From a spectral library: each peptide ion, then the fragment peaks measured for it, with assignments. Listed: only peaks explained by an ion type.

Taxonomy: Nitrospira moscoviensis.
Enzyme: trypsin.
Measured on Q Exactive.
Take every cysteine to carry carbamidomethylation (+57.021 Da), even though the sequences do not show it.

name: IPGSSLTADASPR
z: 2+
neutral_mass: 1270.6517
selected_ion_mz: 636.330
peaks:
- [175.118, 100, "y1"]
- [242.113, 20, "int(PGS)"]
- [255.141, 16, "y2-NH3"]
- [329.143, 25, "int(PGSS)"]
- [430.238, 42, "y4"]
- [545.264, 14, "y5"]
- [579.787, 50, "y12++"]
- [616.295, 28, "y6"]
- [717.342, 65, "y7"]
- [1061.500, 61, "y11"]
- [1158.561, 19, "y12"]
Probability correct: 0.99

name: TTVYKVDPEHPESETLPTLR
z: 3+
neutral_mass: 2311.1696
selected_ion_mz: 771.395
peaks:
- [173.128, 10, "int(TV-CO)"]
- [175.106, 13, "a2"]
- [175.118, 15, "y1"]
- [185.091, 34, "b2-H2O"]
- [199.107, 11, "int(PT)"]
- [201.123, 12, "int(TV)"]
- [203.102, 21, "b2"]
- [227.102, 13, "int(PE)"]
- [235.119, 6, "int(HP)"]
- [267.108, 9, "int(EH)"]
- [284.159, 41, "b3-H2O"]
- [292.164, 19, "int(YK)"]
- [302.169, 12, "b3"]
- [343.196, 9, "int(KVD)"]
- [364.161, 24, "int(PEH)"]
- [469.275, 10, "y4-NH3"]
- [486.304, 18, "y4"]
- [571.807, 10, "y10++"]
- [572.304, 12, "y10++ isotope"]
- [631.332, 14, "y11-H2O++"]
- [640.336, 10, "y11++"]
- [700.431, 9, "y6"]
- [753.377, 44, "y13++"]
- [807.422, 19, "b7"]
- [829.474, 7, "y7"]
- [860.431, 13, "y15++"]
- [916.500, 35, "y8"]
- [924.491, 12, "y16++"]
- [1006.012, 11, "y17++"]
- [1045.551, 16, "y9"]
- [1046.538, 7, "y18-H2O++"]
- [1142.597, 100, "y10"]
- [1170.573, 10, "b10"]
- [1279.659, 11, "y11"]
- [1505.747, 15, "y13"]
Probability correct: 0.99

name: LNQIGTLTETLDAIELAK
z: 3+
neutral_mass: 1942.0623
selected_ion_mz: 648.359
peaks:
- [147.111, 29, "y1"]
- [200.139, 15, "a2"]
- [201.122, 15, "y2-NH3"]
- [218.149, 40, "y2"]
- [228.133, 36, "b2"]
- [254.149, 21, "int(IGT-H2O)"]
- [272.159, 10, "int(IGT)"]
- [299.171, 8, "int(QIG)"]
- [300.154, 25, "int(LDA)"]
- [314.134, 17, "int(TET-H2O)"]
- [314.170, 15, "int(AIE)"]
- [330.164, 11, "int(TLD)"]
- [331.232, 37, "y3"]
- [332.144, 10, "int(TET)"]
- [339.163, 17, "b3-NH3"]
- [356.190, 65, "b3"]
- [373.208, 9, "int(GTLT)"]
- [385.243, 13, "int(IGTL)"]
- [401.202, 9, "int(TLDA)"]
- [429.196, 32, "int(DAIE)"]
- [460.274, 37, "y4"]
- [469.278, 17, "b4"]
- [573.354, 35, "y5"]
- [609.340, 11, "b6-H2O"]
- [627.344, 9, "b6"]
- [644.394, 43, "y6"]
- [723.409, 10, "b7-NH3"]
- [759.421, 100, "y7"]
- [872.503, 34, "y8"]
- [973.555, 27, "y9"]
- [1102.601, 10, "y10"]
Probability correct: 0.99

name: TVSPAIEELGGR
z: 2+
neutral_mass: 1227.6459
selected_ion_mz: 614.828
peaks:
- [86.097, 27, "immonium L/I"]
- [102.055, 4, "immonium E"]
- [112.087, 4, "immonium R-NH3"]
- [141.102, 11, "int(PA-CO)"]
- [157.097, 14, "int(SP-CO)"]
- [157.133, 6, "int(AI-CO)"]
- [158.092, 4, "y1-NH3"]
- [169.096, 24, "int(PA)"]
- [171.112, 2, "int(LG)"]
- [173.128, 100, "a2"]
- [175.118, 16, "y1"]
- [185.091, 15, "int(SP)"]
- [185.129, 3, "int(AI)"]
- [187.107, 4, "int(VS)"]
- [201.122, 41, "b2"]
- [232.139, 2, "y2"]
- [238.118, 5, "int(SPA-H2O)"]
- [243.131, 3, "int(IE)"]
- [256.127, 26, "int(SPA)"]
- [282.180, 5, "int(PAI)"]
- [288.155, 8, "b3"]
- [289.160, 9, "y3"]
- [369.208, 2, "int(SPAI)"]
- [402.242, 13, "y4"]
- [411.221, 3, "int(PAIE)"]
- [471.252, 16, "y9++"]
- [514.769, 2, "y10++"]
- [531.285, 16, "y5"]
- [642.318, 4, "y6-H2O"]
- [660.329, 38, "y6"]
- [773.412, 28, "y7"]
- [844.448, 26, "y8"]
- [941.500, 30, "y9"]
- [1028.531, 39, "y10"]
Probability correct: 0.99